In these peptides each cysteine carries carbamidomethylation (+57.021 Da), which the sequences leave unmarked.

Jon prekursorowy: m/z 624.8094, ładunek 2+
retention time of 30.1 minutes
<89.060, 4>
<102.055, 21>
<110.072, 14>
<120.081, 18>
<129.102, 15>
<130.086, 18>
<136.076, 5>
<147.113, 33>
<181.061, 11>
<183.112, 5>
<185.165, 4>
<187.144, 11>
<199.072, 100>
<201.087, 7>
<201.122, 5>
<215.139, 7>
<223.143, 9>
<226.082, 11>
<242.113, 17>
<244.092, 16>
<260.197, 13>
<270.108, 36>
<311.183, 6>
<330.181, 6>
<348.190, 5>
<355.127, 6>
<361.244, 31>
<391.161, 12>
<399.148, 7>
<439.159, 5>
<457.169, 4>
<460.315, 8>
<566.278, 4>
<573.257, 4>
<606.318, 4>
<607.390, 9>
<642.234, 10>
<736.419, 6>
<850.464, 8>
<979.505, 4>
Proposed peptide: TN[-17.0265]AENEFVTIK
How sure: 75%
Runners-up: none
Interpreted peaks: [(147.113, "y1 +K"), (260.197, "y2 +I"), (361.244, "y3 +T"), (460.315, "y4 +V"), (607.390, "y5 +F"), (736.419, "y6 +E"), (850.464, "y7 +N"), (979.505, "y8 +E"), (199.072, "b2 +TN[-17.0265]"), (270.108, "b3 +A"), (399.148, "b4 +E"), (642.234, "b6 +NE"), (129.102, "y1-H2O"), (130.086, "y1-NH3"), (181.061, "b2-H2O"), (242.113, "a3"), (183.112, "int(VT-H2O)"), (187.144, "int(TI-CO)"), (201.087, "int(AE)"), (201.122, "int(VT)"), (215.139, "int(TI)"), (226.082, "int(EN-H2O)"), (244.092, "int(EN)"), (330.181, "int(FVT-H2O)"), (348.190, "int(FVT)"), (391.161, "int(NEF)"), (102.055, "imm. E"), (120.081, "imm. F")]

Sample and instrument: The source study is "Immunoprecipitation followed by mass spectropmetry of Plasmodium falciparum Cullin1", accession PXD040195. Organism(s): Plasmodium falciparum 3D7. Recorded for this sample: material: parasite lysate (asexual erythrocytic stages); genotype: PfCullin-1 GFP knock-in; treatment: GFP-Trap immunoprecipitation; time: asynchronous culture; medium: RPMI 1640-albumax with human erythrocytes; extract: GFP-Trap eluate, in-gel tryptic digest. The proteins underwent trypsin digestion. Run on Q Exactive HF, fragmented with HCD.